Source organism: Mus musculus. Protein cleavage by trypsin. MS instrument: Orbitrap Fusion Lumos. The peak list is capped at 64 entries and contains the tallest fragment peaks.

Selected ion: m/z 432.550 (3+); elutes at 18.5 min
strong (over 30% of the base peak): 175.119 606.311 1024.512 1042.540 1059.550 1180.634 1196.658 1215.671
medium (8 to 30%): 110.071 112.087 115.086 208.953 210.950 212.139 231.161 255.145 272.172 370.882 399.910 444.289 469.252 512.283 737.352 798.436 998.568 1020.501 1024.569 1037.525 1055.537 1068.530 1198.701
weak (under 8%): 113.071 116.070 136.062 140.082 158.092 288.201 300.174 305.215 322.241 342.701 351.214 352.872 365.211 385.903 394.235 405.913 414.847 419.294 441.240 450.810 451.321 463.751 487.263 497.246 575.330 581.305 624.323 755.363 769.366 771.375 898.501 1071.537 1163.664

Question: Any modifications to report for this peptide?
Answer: Reportable modification: yes; a TMTpro tag on the N-terminus and phosphorylation on S4.

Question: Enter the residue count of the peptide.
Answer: 7 residues.

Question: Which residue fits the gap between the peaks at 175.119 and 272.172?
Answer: The residue matching the gap of 97.053 is proline (P), residue mass 97.053.

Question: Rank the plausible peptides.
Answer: (tmtpro)-RMHS(ph)QPR 0.99

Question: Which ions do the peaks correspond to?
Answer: {"H immonium": 110.071, "R-NH3 immonium": 112.087, "y1-NH3": 158.092, "y1": 175.119, "b1 2+": 231.161, "y2-NH3": 255.145, "y2": 272.172, "cleaved tag": 305.215, "b3 2+": 365.211, "b5-H3PO4 2+": 463.751, "y4-H3PO4": 469.252, "b6-H3PO4 2+": 512.283, "b2-NH3": 575.330, "y5-H3PO4": 606.311, "y6-H3PO4": 737.352, "b4-H3PO4": 798.436}

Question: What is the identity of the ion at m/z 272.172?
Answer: The peak at m/z 272.172 is the ion y2, which here means the last 2 residues (PR), charge 1+.

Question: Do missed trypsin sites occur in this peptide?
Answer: Missed cleavages: 1; C-terminal to R1.

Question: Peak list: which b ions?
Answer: b1 and b3.